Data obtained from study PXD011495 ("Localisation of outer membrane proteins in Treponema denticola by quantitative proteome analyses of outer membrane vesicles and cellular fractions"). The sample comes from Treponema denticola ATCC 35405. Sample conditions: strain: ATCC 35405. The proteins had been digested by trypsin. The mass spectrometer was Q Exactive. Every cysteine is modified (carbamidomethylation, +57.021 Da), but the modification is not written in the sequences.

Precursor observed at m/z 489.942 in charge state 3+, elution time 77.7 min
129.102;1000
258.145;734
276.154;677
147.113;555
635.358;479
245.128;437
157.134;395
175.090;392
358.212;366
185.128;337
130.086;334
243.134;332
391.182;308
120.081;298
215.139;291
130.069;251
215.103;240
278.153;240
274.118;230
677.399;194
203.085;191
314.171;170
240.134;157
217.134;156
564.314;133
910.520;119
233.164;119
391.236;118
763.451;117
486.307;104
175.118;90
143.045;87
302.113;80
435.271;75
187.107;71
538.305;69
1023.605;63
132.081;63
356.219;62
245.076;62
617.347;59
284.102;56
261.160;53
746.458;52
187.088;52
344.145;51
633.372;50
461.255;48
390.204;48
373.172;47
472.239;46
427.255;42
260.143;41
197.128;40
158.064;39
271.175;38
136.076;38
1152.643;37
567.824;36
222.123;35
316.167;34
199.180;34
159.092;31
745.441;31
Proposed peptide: MALELFKPFIMK, 99%
Modified residues: none
Calculated mass: 1466.8030 Da
Share of listed intensity explained: 44%
Cleavages seen: 10 of 11
Protein: DNA-directed RNA polymerase subunit beta' (rpoC, Q73JJ8)
Residues: 361-372
Species: Treponema denticola
Stretches of unproven order: M1-A2
What each peak is: 147.113 is y1 | 278.153 is y2 | 391.236 is y3 | 538.305 is y4 | 635.358 is y5 | 763.451 is y6 | 910.520 is y7 | 1023.605 is y8 | 1152.643 is y9 | 633.372 is y10++ | 203.085 is b2 | 316.167 is b3 | 129.102 is y1-H2O | 130.086 is y1-NH3 | 260.143 is y2-H2O | 567.824 is y9-H2O++ | 175.090 is a2 | 314.171 is internal-ALE | 356.219 is internal-LEL | 358.212 is internal-PFI | 390.204 is internal-ELF | 427.255 is internal-ALEL | 486.307 is internal-LFKP | 120.081 is Imm-F